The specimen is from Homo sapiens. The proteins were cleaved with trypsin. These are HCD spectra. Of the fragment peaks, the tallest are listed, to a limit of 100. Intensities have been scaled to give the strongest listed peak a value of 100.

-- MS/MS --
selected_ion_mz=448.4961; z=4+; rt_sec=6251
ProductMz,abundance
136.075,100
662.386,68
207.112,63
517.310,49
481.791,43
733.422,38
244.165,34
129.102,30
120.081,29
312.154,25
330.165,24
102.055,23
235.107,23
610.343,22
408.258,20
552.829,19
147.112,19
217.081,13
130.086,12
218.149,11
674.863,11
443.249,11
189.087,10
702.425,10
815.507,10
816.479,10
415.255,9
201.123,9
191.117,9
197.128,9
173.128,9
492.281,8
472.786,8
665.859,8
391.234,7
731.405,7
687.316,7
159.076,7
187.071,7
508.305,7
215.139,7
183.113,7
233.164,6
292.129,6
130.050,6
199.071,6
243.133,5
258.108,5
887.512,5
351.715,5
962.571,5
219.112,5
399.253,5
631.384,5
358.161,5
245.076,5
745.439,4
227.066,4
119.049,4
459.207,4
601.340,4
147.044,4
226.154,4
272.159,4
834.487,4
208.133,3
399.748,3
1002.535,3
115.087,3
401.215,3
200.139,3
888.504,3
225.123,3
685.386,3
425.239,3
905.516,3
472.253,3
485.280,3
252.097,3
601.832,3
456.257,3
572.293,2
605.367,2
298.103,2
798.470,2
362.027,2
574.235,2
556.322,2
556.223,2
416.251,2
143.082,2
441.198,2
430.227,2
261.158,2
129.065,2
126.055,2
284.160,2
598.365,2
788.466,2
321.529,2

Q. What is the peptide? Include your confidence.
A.
1. ISEIEDAAFLAREKAK, confident

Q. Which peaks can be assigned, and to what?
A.
517.310 y9(2+)
481.791 y8(2+)
129.102 y1-H2O
120.081 Imm-F
312.154 b3-H2O
330.165 b3
102.055 Imm-E
610.343 y11(2+)
408.258 y7(2+)
552.829 y10(2+)
147.112 y1
130.086 y1-NH3
218.149 y2
674.863 y12(2+)
443.249 b4
702.425 y6
815.507 y7
415.255 a4
201.123 b2
173.128 a2
472.786 y8-H2O(2+)
665.859 y12-H2O(2+)
731.405 y13(2+)
687.316 b6
508.305 y9-H2O(2+)
183.113 b2-H2O
258.108 internal DAA
351.715 y6(2+)
962.571 y8
399.253 y7-H2O(2+)
631.384 y5
358.161 internal IED
459.207 internal SEIE
601.340 y11-H2O(2+)
399.748 y7-NH3(2+)
200.139 y2-H2O
425.239 b4-H2O
485.280 internal AREK
601.832 y11-NH3(2+)
572.293 b5
321.529 y8(3+)
Apparently also in the isolation window: YAGLTFPK, 2+, precursor 448.75. Ions: b2 235.107, y2 244.165, b3 292.129, y3 391.234, y4 492.281, y5 605.367, y6 662.386, y7 733.422